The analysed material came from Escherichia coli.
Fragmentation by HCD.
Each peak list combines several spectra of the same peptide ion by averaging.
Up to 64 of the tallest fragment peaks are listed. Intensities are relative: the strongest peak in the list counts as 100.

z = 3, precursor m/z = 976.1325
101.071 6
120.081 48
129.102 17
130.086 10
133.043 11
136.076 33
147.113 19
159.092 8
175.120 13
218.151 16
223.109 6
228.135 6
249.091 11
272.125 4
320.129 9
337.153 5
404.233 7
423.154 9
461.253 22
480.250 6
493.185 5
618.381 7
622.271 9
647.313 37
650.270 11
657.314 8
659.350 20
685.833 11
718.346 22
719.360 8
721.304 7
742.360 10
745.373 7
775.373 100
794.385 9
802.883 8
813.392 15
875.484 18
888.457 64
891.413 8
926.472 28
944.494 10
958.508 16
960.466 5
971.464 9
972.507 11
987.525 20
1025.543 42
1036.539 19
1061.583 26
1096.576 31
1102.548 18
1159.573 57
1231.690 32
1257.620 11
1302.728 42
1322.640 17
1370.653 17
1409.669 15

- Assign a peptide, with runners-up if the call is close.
  TGLEGFHALVAC[Carbamidomethyl]GGFSYGDVLGAGEGWAK [99%]

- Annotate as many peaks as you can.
  imm. F = 120.081, y1-H2O = 129.102, y1-NH3 = 130.086, imm. C(cam) = 133.043, imm. Y = 136.076, y1 = 147.113, imm. W = 159.092, y2 = 218.151, int(GDV) = 272.125, y3 = 404.233, int(SYGD) = 423.154, y4 = 461.253, y6 = 647.313, b13++ = 657.314, b14++ = 685.833, y7 = 718.346, y7 iso1 = 719.360, b7 = 742.360, y8 = 775.373, b16++ = 802.883, b8 = 813.392, y9 = 888.457, b9 = 926.472, y10 = 987.525, b10 = 1025.543, b11 = 1096.576, y11 = 1102.548, y12 = 1159.573, y13 = 1322.640, b14 = 1370.653, y14 = 1409.669

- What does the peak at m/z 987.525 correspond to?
  Ion: y10. m/z: 987.525. Corresponds to the last 10 residues (VLGAGEGWAK), charge 1+.

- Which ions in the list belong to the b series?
  b7, b8, b9, b10, b11, b13, b14 and b16.

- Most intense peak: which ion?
  The identity of the m/z 775.373 peak is y8: the last 8 residues (GAGEGWAK), charge 1+.